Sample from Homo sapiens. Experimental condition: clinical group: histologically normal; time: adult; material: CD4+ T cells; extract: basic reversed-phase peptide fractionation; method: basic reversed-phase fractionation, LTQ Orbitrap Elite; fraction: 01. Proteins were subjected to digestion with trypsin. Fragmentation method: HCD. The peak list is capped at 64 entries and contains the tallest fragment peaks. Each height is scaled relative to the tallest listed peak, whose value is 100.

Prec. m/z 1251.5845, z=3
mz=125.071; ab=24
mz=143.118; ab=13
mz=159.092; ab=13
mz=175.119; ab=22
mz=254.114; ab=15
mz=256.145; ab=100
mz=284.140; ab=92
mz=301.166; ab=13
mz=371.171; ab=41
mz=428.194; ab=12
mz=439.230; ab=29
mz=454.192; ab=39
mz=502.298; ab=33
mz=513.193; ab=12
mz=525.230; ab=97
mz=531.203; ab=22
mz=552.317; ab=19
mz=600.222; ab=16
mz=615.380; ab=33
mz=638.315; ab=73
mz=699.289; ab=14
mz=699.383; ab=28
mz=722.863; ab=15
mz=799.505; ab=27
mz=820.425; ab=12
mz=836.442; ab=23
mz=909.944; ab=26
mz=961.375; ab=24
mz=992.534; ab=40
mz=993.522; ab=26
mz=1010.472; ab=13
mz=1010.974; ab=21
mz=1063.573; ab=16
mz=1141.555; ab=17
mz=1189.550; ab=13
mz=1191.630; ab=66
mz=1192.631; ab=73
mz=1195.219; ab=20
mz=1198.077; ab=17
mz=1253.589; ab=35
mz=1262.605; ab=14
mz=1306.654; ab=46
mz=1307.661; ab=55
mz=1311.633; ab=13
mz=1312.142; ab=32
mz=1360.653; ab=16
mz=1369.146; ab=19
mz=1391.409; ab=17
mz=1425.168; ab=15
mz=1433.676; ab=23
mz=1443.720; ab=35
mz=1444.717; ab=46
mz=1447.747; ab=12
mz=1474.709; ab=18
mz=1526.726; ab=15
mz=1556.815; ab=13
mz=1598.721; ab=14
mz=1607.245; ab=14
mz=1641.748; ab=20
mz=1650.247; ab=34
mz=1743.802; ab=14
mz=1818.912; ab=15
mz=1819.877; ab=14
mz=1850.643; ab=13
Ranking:
1) GLPWSC(+57.02)SVEDVQN(+0.98)FLSDC(+57.02)TIHDGAAGVHFIYTR 0.75
2) GLPWSC(+57.02)SVEDVQ(+0.98)NFLSDC(+57.02)TIHDGAAGVHFIYTR 0.15
Protein: Heterogeneous nuclear ribonucleoprotein F (HNRNPF, P52597)
Residues: 17-49
Organism: Homo sapiens
Observed mass: 3751.732 Da
Fragment ions (first sequence):
175.12 → y1
439.23 → y3
552.32 → y4
699.38 → y5
836.44 → y6
992.53 → y8
1063.57 → y9
1191.63 → y11
1306.65 → y12
1443.72 → y13
1556.82 → y14
1010.47 → y18 2+
1198.08 → y21 2+
1311.63 → y23 2+
1369.15 → y24 2+
1433.68 → y25 2+
1526.73 → y27 2+
1650.25 → y29 2+
820.43 → y15-H2O 2+
1189.55 → y21-NH3 2+
1253.59 → y22-NH3 2+
1425.17 → y25-NH3 2+
1474.71 → y26-NH3 2+
1641.75 → y29-NH3 2+
143.12 → a2
371.17 → PWS internal
531.20 → PWSC(+57.02) internal
159.09 → imm W
1010.97 → y18 2+ isotope
1192.63 → y11 isotope
1307.66 → y12 isotope
1312.14 → y23 2+ isotope
1444.72 → y13 isotope